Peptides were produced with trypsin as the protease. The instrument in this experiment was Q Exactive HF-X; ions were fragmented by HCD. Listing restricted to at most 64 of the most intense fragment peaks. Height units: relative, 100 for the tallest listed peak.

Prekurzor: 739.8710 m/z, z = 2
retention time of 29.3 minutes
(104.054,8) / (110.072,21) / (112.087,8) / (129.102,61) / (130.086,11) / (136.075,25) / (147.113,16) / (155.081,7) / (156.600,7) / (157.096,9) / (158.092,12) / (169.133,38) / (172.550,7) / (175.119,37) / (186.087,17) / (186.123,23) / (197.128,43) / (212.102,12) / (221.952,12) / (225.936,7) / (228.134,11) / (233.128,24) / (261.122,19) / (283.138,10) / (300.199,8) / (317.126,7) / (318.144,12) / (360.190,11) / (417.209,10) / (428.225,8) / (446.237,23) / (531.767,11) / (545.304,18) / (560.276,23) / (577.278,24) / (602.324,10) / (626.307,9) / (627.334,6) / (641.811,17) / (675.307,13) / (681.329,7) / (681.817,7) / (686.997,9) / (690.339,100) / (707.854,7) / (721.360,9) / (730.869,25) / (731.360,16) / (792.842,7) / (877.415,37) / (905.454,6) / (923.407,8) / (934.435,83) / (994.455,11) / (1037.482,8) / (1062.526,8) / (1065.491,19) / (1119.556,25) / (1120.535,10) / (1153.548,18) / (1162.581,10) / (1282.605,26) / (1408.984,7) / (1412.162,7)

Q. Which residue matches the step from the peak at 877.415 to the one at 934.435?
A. Here the gap is 57.020, a match for glycine (G) with its residue mass of 57.021.

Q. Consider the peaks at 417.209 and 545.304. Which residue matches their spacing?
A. Between the peaks lies a gap of 128.095, matching lysine (K), for which the residue mass is 128.095.

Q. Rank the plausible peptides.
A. VPYGKGPSFNQER
Estimated confidence: 99%

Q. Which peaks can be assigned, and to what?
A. 175.119 y1; 877.415 y7; 934.435 y8; 1062.526 y9; 531.767 y9^2; 1119.556 y10; 560.276 y10^2; 1282.605 y11; 641.811 y11^2; 690.339 y12^2; 197.128 b2; 360.190 b3; 417.209 b4; 545.304 b5; 602.324 b6; 158.092 y1-NH3; 681.329 y12-H2O^2; 681.817 y12-NH3^2; 169.133 a2; 730.869 p-H2O^2; 731.360 p-NH3^2; 155.081 internal GP; 186.123 internal GK; 233.128 internal PY-CO; 261.122 internal PY; 318.144 internal PYG; 446.237 internal PYGK; 112.087 immonium R-NH3; 136.075 immonium Y

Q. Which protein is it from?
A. Protein PRRC2C (PRRC2C, Q9Y520), residues 388 to 400.

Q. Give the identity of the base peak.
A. It is y12^2 at m/z 690.339: the last 12 residues (PYGKGPSFNQER), charge 2+.

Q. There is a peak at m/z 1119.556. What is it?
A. The peak at m/z 1119.556 is y10: the last 10 residues (GKGPSFNQER), charge 1+.

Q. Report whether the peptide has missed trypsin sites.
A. The enzyme failed to cut after K5, giving a count of 1.